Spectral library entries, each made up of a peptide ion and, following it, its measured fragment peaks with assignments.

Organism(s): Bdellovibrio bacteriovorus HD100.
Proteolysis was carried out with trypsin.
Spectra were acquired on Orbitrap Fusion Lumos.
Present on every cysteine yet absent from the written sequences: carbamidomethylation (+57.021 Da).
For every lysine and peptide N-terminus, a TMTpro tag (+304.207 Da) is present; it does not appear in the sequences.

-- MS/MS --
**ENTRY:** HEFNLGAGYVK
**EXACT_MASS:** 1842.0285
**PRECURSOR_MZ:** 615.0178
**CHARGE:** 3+
m/z (Th) | intensity | ion
----- | ----- | -----
416.716 | 100 | b4(2+)
451.319 | 56 | y1
501.769 | 42 | b6(2+)
550.388 | 38 | y2
442.272 | 26 | b1
359.695 | 26 | b3(2+)
286.161 | 24 | b2(2+)
402.719 | 23 | 
571.315 | 22 | b2
770.472 | 19 | y4
473.259 | 17 | b5(2+)
226.821 | 16 | 
345.698 | 15 | 
832.424 | 13 | b4
898.529 | 12 | y6
493.257 | 12 | b6-NH3(2+)
407.711 | 11 | b4-H2O(2+)
394.205 | 10 | 
713.450 | 10 | y3
136.075 | 9 | imm(Y)
718.383 | 9 | b3
841.508 | 7 | y5
537.289 | 7 | b7(2+)
305.214 | 6 | cleaved tag
221.640 | 6 | b1(2+)
565.798 | 6 | b8(2+)
272.163 | 5 | 
262.118 | 3 | int(FN)
336.693 | 3 | 
233.180 | 3 | 
945.513 | 3 | b5
388.287 | 3 | 
207.643 | 2 | 
804.429 | 2 | a4
321.154 | 2 | 
1130.589 | 2 | b8
230.170 | 2 | 
1002.531 | 2 | b6
690.385 | 2 | a3
228.134 | 2 | int(NL)
How sure: near certain

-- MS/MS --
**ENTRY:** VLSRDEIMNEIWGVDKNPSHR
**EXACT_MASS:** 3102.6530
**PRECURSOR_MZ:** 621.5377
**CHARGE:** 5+
m/z (Th) | intensity | ion
----- | ----- | -----
746.392 | 100 | b10(2+)
750.905 | 80 | y10(2+) 13C
750.404 | 75 | y10(2+)
657.365 | 63 | y9(2+)
681.871 | 62 | b9(2+)
732.395 | 38 | 
624.849 | 32 | b8(2+)
559.329 | 29 | b7(2+)
159.091 | 27 | imm(W)
226.821 | 24 | 
502.787 | 24 | b6(2+)
802.932 | 19 | b11(2+)
851.983 | 16 | 
496.261 | 15 | y4
521.807 | 15 | y6(2+)
1339.669 | 14 | 
579.319 | 12 | y7(2+)
777.448 | 9 | 
1338.665 | 8 | 
853.986 | 7 | 
1344.688 | 7 | 
1153.585 | 7 | 
494.929 | 6 | 
807.448 | 6 | y11(2+) 13C
851.483 | 6 | 
451.318 | 6 | 
947.554 | 5 | 
388.288 | 5 | 
806.944 | 5 | y11(2+)
1152.589 | 5 | 
545.833 | 4 | 
1343.681 | 4 | 
244.093 | 4 | int(NE)
1331.644 | 4 | 
305.215 | 4 | cleaved tag
254.149 | 4 | 
1304.642 | 4 | 
498.264 | 4 | 
1159.605 | 4 | 
1158.607 | 4 | 
How sure: near certain

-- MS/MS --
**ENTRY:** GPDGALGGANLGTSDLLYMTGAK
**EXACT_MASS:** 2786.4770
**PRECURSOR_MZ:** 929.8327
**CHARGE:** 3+
m/z (Th) | intensity | ion
----- | ----- | -----
579.377 | 100 | y3
614.335 | 93 | 
680.425 | 86 | y4
823.959 | 85 | 
815.456 | 85 | b6
451.319 | 67 | y1
702.373 | 67 | b5
811.466 | 54 | y5
974.528 | 54 | y6
1000.537 | 49 | b9
1114.579 | 48 | b10
522.356 | 43 | y2
465.253 | 40 | 
1227.664 | 35 | b11
872.479 | 33 | b7
785.891 | 27 | 
785.393 | 25 | 
574.316 | 25 | b3
880.501 | 23 | 
1093.685 | 22 | 
500.772 | 22 | 
436.743 | 21 | 
226.821 | 17 | 
776.884 | 17 | 
1087.611 | 17 | y7
547.345 | 16 | 
474.218 | 13 | 
642.846 | 13 | 
408.232 | 12 | 
631.336 | 12 | b4
693.370 | 11 | y10-NH3(2+)
557.793 | 11 | 
1284.684 | 11 | b12
456.208 | 9 | 
362.235 | 9 | b1
300.129 | 9 | int(GGAN)
766.453 | 9 | 
413.213 | 9 | 
305.214 | 9 | cleaved tag
634.333 | 9 | 
How sure: near certain

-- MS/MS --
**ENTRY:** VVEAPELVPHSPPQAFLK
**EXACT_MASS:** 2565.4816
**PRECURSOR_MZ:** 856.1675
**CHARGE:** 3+
m/z (Th) | intensity | ion
----- | ----- | -----
703.430 | 100 | b4
553.340 | 97 | y7(2+) 13C
552.839 | 81 | y7(2+)
1105.676 | 71 | y7 13C
226.822 | 67 | 
1104.669 | 65 | y7
235.118 | 65 | int(PH)
929.524 | 56 | b6
1142.678 | 55 | b8 13C
1141.680 | 48 | b8
451.320 | 46 | y1
1042.609 | 46 | b7
632.392 | 44 | b3
404.282 | 40 | b1
1008.623 | 29 | y6 13C
1007.620 | 26 | y6
503.351 | 24 | b2
713.915 | 23 | 
782.505 | 23 | y4
1426.813 | 22 | 
711.471 | 21 | y3
564.403 | 20 | y2
322.150 | 20 | int(PHS)
207.124 | 16 | int(PH-CO)
1192.708 | 14 | y8 13C
305.214 | 13 | cleaved tag
465.265 | 13 | 
340.186 | 12 | int(PEL)
1191.704 | 12 | y8
521.807 | 12 | 
376.288 | 12 | a1
227.102 | 11 | int(PE)
654.359 | 11 | int(PPQAFL)
619.411 | 11 | 
1203.684 | 10 | 
705.422 | 10 | 
732.415 | 10 | 
504.817 | 10 | 
1425.815 | 10 | y10
944.538 | 10 | 
How sure: near certain